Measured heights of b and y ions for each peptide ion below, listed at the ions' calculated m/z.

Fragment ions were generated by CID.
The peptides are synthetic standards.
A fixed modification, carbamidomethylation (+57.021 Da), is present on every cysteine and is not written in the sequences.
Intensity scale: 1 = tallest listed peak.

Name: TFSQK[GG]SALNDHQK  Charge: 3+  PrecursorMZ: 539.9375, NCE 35
912.453,0.01 <y8+>
864.421,0.01 <b7+>
825.421,0.02 <y7+>
758.879,0.07 <y12++>
754.384,0.04 <y6+>
736.350,0.05 <b12++>
706.352,0.02 <b5+>
685.345,1.00 <y11++>
672.321,0.04 <b11++>
641.829,0.10 <y10++>
641.300,0.08 <y5+>
577.799,0.06 <y9++>
527.257,0.03 <y4+>
489.256,0.01 <b8++>
464.214,0.02 <b4+>
456.730,0.05 <y8++>
432.714,0.01 <b7++>
413.214,0.03 <y7++>
412.230,0.03 <y3+>
377.696,0.03 <y6++>
336.155,0.03 <b3+>
321.154,0.01 <y5++>
275.171,0.02 <y2+>
249.123,0.10 <b2+>

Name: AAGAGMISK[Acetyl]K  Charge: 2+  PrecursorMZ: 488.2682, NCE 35
833.455,0.55 <y8+>
829.424,0.16 <b9+>
776.433,0.13 <y7+>
705.396,1.00 <y6+>
659.318,0.05 <b8+>
648.375,0.27 <y5+>
572.286,0.33 <b7+>
517.334,0.64 <y4+>
459.202,0.36 <b6+>
452.750,0.20 <y9++>
417.231,0.66 <y8++>
404.250,0.55 <y3+>
388.720,0.03 <y7++>
353.202,0.03 <y6++>
328.162,0.10 <b5+>
317.218,0.14 <y2+>
271.140,0.30 <b4+>
200.103,0.15 <b3+>
147.113,0.04 <y1+>
143.081,0.07 <b2+>

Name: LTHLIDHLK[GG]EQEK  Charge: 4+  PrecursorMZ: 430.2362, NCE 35
683.870,0.08 <y10++>
627.328,0.03 <y9++>
570.786,0.09 <y8++>
535.618,1.00 <y12+++>
533.257,0.03 <y4+>
524.611,0.06 <b12+++>
513.272,0.03 <y7++>
501.935,0.18 <y11+++>
472.272,0.02 <b8++>
465.282,0.01 <b4+>
456.249,0.04 <y10+++>
444.743,0.03 <y6++>
418.554,0.30 <y9+++>
415.730,0.34 <b7++>
404.214,0.02 <y3+>
395.896,0.02 <b9+++>
388.201,0.01 <y5++>
380.860,0.01 <y8+++>
352.198,0.03 <b3+>
342.517,0.01 <y7+++>
276.155,0.02 <y2+>
215.139,0.02 <b2+>
147.113,0.02 <y1+>

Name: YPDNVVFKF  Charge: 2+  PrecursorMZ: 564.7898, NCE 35
965.509,0.23 <y8+>
963.493,0.36 <b8+>
868.456,0.37 <y7+>
835.398,0.39 <b7+>
753.429,0.12 <y6+>
688.330,0.32 <b6+>
639.386,0.07 <y5+>
589.262,0.15 <b5+>
540.318,0.27 <y4+>
490.193,0.06 <b4+>
483.258,1.00 <y8++>
482.250,0.39 <b8++>
441.250,0.34 <y3+>
434.732,0.48 <y7++>
377.218,0.21 <y6++>
376.150,0.25 <b3+>
320.197,0.02 <y5++>
294.181,0.20 <y2+>
270.663,0.03 <y4++>
261.123,0.09 <b2+>
166.086,0.14 <y1+>

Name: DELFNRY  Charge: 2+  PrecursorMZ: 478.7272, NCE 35
775.373,0.19 <b6+>
712.378,0.73 <y5+>
619.272,0.02 <b5+>
599.294,1.00 <y4+>
505.229,0.18 <b4+>
452.225,0.45 <y3+>
421.214,0.01 <y6++>
388.190,0.07 <b6++>
358.161,0.47 <b3+>
356.692,0.11 <y5++>
338.182,0.05 <y2+>
245.077,0.73 <b2+>
182.081,0.14 <y1+>

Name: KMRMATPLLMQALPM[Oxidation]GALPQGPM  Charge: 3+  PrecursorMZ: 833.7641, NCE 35
1457.695,0.03 <y14+>
1326.654,0.06 <y13+>
1198.596,0.03 <y12+>
1127.559,0.69 <y11+>
1120.575,0.01 <y21++>
1098.580,0.58 <b20++>
1042.590,0.01 <b9+>
1034.551,0.03 <b19++>
1014.475,0.24 <y10+>
986.024,1.00 <b18++>
929.506,0.12 <b8+>
865.453,0.02 <b15++>
816.422,0.01 <b7+>
770.387,0.02 <y8+>
743.409,0.52 <b13++>
719.369,0.03 <b6+>
686.867,0.15 <b12++>
651.348,0.08 <b11++>
642.328,0.05 <y6+>
618.321,0.01 <b5+>
587.319,0.17 <b10++>
529.244,0.26 <y5+>
521.799,0.11 <b9++>
465.257,0.03 <b8++>
304.133,0.04 <y3+>
247.111,0.03 <y2+>

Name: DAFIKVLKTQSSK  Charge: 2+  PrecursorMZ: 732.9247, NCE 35
1318.737,0.08 <b12+>
1278.778,0.02 <y11+>
1231.704,0.22 <b11+>
1144.672,0.07 <b10+>
1131.710,0.13 <y10+>
1018.626,0.99 <y9+>
1016.614,0.09 <b9+>
915.566,0.14 <b8+>
890.531,0.97 <y8+>
791.462,0.64 <y7+>
787.471,0.41 <b7+>
678.378,0.56 <y6+>
675.411,1.00 <y12++>
674.387,0.68 <b6+>
659.872,0.12 <b12++>
639.893,0.55 <y11++>
616.356,0.01 <b11++>
575.319,0.14 <b5+>
572.840,0.03 <b10++>
566.358,0.29 <y10++>
550.283,0.45 <y5+>
509.816,0.14 <y9++>
508.811,0.01 <b9++>
458.287,0.03 <b8++>
449.235,0.08 <y4+>
447.224,0.27 <b4+>
445.769,0.04 <y8++>
396.235,0.01 <y7++>
394.239,0.02 <b7++>
339.693,0.04 <y6++>
337.697,0.02 <b6++>
334.140,0.48 <b3+>
321.177,0.08 <y3+>
234.145,0.11 <y2+>

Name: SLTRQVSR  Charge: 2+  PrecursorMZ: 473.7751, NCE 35
772.431,0.96 <b7+>
746.427,0.14 <y6+>
685.399,0.73 <b6+>
645.379,0.06 <y5+>
586.331,0.16 <b5+>
489.278,0.52 <y4+>
458.272,1.00 <b4+>
430.259,0.23 <y7++>
386.719,0.08 <b7++>
373.717,0.24 <y6++>
361.219,0.22 <y3+>
343.203,0.15 <b6++>
323.193,0.06 <y5++>
302.171,0.09 <b3+>
293.669,0.05 <b5++>
262.151,0.27 <y2+>
245.143,0.39 <y4++>
229.640,0.01 <b4++>
201.123,0.29 <b2+>
175.119,0.61 <y1+>

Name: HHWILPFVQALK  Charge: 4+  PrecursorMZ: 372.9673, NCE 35
687.373,0.03 <b5+>
615.333,0.02 <b10++>
579.814,0.04 <b9++>
558.361,0.04 <y5+>
515.785,0.38 <b8++>
466.250,1.00 <b7++>
461.204,0.02 <b3+>
459.293,0.65 <y4+>
458.287,0.01 <y8++>
448.252,0.01 <b11+++>
410.557,0.09 <b10+++>
392.716,0.13 <b6++>
386.878,0.15 <b9+++>
344.190,0.32 <b5++>
331.234,0.33 <y3+>
311.169,0.04 <b7+++>
287.648,0.01 <b4++>
279.684,0.07 <y5++>
275.125,0.02 <b2+>
260.197,0.05 <y2+>
230.150,0.11 <y4++>
147.113,0.04 <y1+>